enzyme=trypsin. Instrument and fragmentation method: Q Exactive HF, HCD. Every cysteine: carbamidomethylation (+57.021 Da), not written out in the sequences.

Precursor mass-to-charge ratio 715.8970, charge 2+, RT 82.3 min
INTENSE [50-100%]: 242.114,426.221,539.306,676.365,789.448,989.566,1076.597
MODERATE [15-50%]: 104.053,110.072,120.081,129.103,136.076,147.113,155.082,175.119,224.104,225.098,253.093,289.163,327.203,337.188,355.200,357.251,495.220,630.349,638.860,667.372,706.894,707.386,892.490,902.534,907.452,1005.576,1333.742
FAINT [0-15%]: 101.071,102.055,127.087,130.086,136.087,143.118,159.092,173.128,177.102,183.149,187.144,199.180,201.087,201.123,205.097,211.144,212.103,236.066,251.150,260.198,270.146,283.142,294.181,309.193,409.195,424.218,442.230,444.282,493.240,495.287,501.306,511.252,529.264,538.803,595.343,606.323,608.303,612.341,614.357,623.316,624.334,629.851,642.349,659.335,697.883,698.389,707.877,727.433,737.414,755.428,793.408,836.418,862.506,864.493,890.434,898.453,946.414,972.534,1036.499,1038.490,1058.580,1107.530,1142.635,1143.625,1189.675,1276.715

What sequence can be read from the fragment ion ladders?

Precursor neutral mass is 1429.779 Da (m/z 715.8970, charge state 2+).

y series, C-terminal end first, starting from the mass of water plus a proton (19.018):
y1 175.119: +156.101 = R
y2 289.163: +114.044 = N
y3 426.221: +137.058 = H
y4 539.306: +113.085 = L/I
y5 676.365: +137.059 = H
y6 789.448: +113.083 = L/I
y7 902.534: +113.086 = L/I
y8 989.566: +87.032 = S
y9 1076.597: +87.031 = S
y10 1189.675: +113.078 = L/I
y11 1276.715: +87.040 = S
y12 1333.742: +57.027 = G
From the final y ion to the whole peptide (MH+): 97.04 = P

b-ion ladder, read starting at the N-terminus, from a single proton (1.007):
b2 155.082: +154.075 = a gap (could be G + P, in either order)
b3 242.114: +87.032 = S
b4 355.200: +113.086 = L/I
b5 442.230: +87.030 = S
b6 529.264: +87.034 = S
b7 642.349: +113.085 = L/I
b8 755.428: +113.079 = L/I
b9 892.490: +137.062 = H
b10 1005.576: +113.086 = L/I
b11 1142.635: +137.059 = H
Step from the last b ion to MH+ less water: 270.14 = a gap (could be N + R, in either order)

PGSLSSLLHLHNR matches; calculated mass 1429.779 Da. The mass differences alone cannot distinguish L from I.

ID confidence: 99%
Matched peaks:
y1: 175.119
y2: 289.163
y3: 426.221
y4: 539.306
y5: 676.365
y6: 789.448
y7: 902.534
y8: 989.566
y8(2+): 495.287
y9: 1076.597
y9(2+): 538.803
y10: 1189.675
y10(2+): 595.343
y11: 1276.715
y11(2+): 638.860
y12: 1333.742
y12(2+): 667.372
b2: 155.082
b3: 242.114
b4: 355.200
b5: 442.230
b6: 529.264
b7: 642.349
b8: 755.428
b9: 892.490
b10: 1005.576
b11: 1142.635
y3-NH3: 409.195
y5-NH3: 659.335
y8-NH3: 972.534
y9-H2O: 1058.580
y11-H2O(2+): 629.851
y11-NH3(2+): 630.349
b3-H2O: 224.104
b4-H2O: 337.188
b5-H2O: 424.218
b6-H2O: 511.252
b7-H2O: 624.334
b8-H2O: 737.414
a2: 127.087
a4: 327.203
a8: 727.433
a9: 864.493
parent-H2O(2+): 706.894
parent-NH3(2+): 707.386
int(SL-CO): 173.128
int(SL): 201.123
int(LH): 251.150
imm. H: 110.072